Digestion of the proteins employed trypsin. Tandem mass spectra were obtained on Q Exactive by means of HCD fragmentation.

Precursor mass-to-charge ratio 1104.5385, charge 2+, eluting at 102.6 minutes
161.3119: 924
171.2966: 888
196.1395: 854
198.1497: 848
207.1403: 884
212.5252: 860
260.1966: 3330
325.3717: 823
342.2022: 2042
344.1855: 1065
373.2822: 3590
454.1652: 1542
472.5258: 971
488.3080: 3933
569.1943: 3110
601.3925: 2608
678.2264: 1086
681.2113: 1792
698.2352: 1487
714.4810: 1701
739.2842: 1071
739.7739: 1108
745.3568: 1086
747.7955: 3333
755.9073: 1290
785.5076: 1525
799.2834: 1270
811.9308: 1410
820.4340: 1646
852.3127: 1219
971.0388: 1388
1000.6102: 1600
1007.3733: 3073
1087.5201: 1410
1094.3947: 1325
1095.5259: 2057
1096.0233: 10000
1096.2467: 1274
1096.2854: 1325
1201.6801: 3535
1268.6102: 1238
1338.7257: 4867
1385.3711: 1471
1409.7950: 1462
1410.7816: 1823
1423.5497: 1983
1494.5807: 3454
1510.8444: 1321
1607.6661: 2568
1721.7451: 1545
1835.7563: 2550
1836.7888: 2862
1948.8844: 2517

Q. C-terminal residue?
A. K, lysine.

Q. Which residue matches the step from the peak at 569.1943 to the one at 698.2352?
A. Observed difference: 129.0409. Matching residue: glutamate (E). Residue mass: 129.0426.

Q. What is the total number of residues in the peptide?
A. Residues: 20.

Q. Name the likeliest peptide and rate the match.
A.
1. (-17.03)-QNNNDETAHSNSQALLDLLK	fairly high

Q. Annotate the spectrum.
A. 1096.0233 is parent-NH3 2+; 1338.7257 is y12; 488.3080 is y4; 373.2822 is y3; 1201.6801 is y11; 1494.5807 is b14; 747.7955 is b14 2+; 260.1966 is y2; 569.1943 is b5; 1007.3733 is b9; 601.3925 is y5; 1607.6661 is b15; 1835.7563 is b17; 1948.8844 is b18; 1095.5259 is parent-H2O 2+; 342.2022 is internal LLD; 1423.5497 is b13; 681.2113 is b6-NH3; 714.4810 is y6; 820.4340 is y15 2+; 1000.6102 is y9; 454.1652 is b4; 785.5076 is y7; 698.2352 is b6; 1409.7950 is y13; 811.9308 is y15-NH3 2+; 1094.3947 is b10; 1510.8444 is y14; 755.9073 is y14 2+; 799.2834 is b7; 852.3127 is b8-H2O; 739.2842 is b14-NH3 2+

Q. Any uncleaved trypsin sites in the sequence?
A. The peptide contains none.